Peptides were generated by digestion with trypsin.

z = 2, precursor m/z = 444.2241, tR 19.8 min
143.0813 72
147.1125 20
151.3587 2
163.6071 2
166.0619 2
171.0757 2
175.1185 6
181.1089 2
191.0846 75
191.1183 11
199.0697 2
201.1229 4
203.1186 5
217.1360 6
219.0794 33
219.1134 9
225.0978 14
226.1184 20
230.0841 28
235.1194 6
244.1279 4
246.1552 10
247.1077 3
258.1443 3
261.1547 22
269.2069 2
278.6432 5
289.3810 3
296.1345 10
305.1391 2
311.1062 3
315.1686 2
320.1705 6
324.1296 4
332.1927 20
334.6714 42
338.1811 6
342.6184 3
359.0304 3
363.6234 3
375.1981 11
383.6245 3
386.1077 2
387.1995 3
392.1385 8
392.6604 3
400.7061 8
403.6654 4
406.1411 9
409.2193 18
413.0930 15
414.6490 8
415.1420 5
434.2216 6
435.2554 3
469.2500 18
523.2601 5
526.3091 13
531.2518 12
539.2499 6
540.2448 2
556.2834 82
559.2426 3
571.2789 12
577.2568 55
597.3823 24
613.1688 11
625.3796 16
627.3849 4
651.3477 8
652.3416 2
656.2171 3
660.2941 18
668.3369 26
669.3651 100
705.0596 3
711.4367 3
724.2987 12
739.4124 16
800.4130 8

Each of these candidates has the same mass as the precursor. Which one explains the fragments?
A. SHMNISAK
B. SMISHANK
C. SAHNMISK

The peptide is SMISHANK (B). The matched b and y ions number 4 for A, 10 for B and 4 for C.

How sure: 0.99
Peak identities: y1 at 147.1125, y2 at 261.1547, y3 at 332.1927, y4 at 469.2500, y5 at 556.2834, y5²⁺ at 278.6432, y6 at 669.3651, y7 at 800.4130, y7²⁺ at 400.7061, b2 at 219.0794, y2-NH3 at 244.1279, y3-NH3 at 315.1686, y5-NH3 at 539.2499, y6-NH3 at 652.3416, a2 at 191.0846, internal IS at 201.1229, internal SH at 225.0978, internal SHA at 296.1345, internal ISH-H2O at 320.1705, internal ISH at 338.1811, internal ISHA at 409.2193